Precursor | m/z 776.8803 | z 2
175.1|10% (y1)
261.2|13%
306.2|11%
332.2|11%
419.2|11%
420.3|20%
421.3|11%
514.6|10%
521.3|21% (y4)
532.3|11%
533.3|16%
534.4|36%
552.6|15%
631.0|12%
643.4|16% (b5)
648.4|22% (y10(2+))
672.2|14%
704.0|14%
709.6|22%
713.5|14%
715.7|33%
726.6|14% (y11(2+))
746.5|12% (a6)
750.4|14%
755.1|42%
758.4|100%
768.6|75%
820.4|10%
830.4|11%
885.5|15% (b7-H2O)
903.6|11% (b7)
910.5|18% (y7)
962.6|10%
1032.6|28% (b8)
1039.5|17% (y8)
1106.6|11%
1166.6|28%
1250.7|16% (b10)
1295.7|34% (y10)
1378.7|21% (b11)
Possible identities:
  TRKQEMEEAFQR (very strong, 99%)
Elemental formula: C64H105N21O22S | Monoisotopic mass: 1551.7464 Da | Bond coverage: 8 of 11 | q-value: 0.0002

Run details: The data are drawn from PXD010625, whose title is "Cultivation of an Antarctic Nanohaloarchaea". Recorded for this sample: run type: fraction series; organism: Candidatus Nanohaloarchaeum antarcticus with Halorubrum lacusprofundi (enrichment co-culture); material: cells (whole cell protein extract); extract: SDS-PAGE gel slice, in-gel trypsin digest; fraction: gel slice 95-175 kDa. The proteins underwent trypsin digestion. These spectra were measured on Orbitrap Fusion Lumos. Fragment masses are of low resolution, good to about 0.5 m/z.